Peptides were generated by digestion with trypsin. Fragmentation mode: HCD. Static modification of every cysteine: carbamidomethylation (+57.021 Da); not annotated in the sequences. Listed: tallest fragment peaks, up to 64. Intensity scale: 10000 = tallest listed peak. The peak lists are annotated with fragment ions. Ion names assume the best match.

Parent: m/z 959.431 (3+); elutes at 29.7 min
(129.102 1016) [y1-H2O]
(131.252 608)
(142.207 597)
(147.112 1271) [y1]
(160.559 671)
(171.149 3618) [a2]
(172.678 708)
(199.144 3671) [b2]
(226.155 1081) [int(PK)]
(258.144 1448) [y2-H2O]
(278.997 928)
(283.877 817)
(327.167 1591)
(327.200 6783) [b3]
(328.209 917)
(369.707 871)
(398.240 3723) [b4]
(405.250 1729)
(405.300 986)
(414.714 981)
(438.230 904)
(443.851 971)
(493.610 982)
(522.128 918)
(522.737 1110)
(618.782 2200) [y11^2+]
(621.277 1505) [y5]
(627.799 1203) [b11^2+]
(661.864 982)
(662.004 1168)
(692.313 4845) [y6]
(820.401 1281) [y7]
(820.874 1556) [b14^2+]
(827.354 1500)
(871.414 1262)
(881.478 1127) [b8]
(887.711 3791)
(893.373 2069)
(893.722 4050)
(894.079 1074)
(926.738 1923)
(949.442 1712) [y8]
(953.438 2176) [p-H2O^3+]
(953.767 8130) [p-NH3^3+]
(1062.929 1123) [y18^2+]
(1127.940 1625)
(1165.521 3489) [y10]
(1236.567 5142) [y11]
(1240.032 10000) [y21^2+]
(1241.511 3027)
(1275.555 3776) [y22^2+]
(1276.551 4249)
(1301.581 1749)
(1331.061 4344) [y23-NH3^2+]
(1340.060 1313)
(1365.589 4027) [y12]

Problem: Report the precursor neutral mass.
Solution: Neutral mass = 3 × (m/z − 1.00728) = 2875.271 Da.

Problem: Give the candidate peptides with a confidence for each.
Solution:
- VVQAPKEEEEDEQEASEEKASEEEK, probability 99%

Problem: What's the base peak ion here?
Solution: At m/z 1240.032: y21^2+, corresponding to the last 21 residues (PKEEEEDEQEASEEKASEEEK), charge 2+.

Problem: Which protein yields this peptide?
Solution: Protein Z-dependent protease inhibitor (SERPINA10, Q9UK55), residues 41 to 65.

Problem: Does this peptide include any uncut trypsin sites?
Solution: 2 missed: after K6 and K19.